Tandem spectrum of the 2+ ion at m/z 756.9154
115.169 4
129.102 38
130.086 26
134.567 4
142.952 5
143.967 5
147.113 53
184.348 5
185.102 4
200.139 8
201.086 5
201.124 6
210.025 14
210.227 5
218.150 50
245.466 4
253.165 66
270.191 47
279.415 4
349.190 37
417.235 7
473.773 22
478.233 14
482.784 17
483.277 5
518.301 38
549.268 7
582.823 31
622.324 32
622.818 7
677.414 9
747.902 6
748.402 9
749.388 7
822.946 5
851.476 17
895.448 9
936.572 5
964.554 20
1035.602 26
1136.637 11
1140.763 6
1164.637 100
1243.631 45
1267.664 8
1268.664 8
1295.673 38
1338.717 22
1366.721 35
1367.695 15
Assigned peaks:
ion	m/z
y1+	147.11
y2+	218.15
y3+	349.19
y4+	478.23
y5+	549.27
y7+	749.39
y12+	1243.63
y12++	622.32
b2+	270.19
b6+	677.41
b8+	851.48
b9+	964.55
b9++	482.78
b10+	1035.60
b10++	518.30
b11+	1164.64
b11++	582.82
b12+	1295.67
b13+	1366.72
y1-H2O+	129.10
y1-NH3+	130.09
y2-H2O+	200.14
y2-NH3+	201.12
b2-NH3+	253.17
b8-H2O++	417.24
b9-H2O++	473.77
a11+	1136.64
a13+	1338.72
prec-H2O++	747.90
prec-NH3++	748.40
AE internal	201.09
Top candidate: LRPPNVSSLAEMAK, probability 0.99
PTMs: none
Calculated mass: 1511.8130 Da
Precursor error: +2.1 ppm
Backbone bonds with an ion: 9 of 13
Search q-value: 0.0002
Neutral mass: 1511.816 Da
Stretches of unproven order: L1-R2, P3-V6

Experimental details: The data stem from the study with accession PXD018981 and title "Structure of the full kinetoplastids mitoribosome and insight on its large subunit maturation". Organisms in this study: Leishmania tarentolae and Trypanosoma cruzi cruzi. The protease used was trypsin. The mass spectrometer used for acquisition was Q Exactive.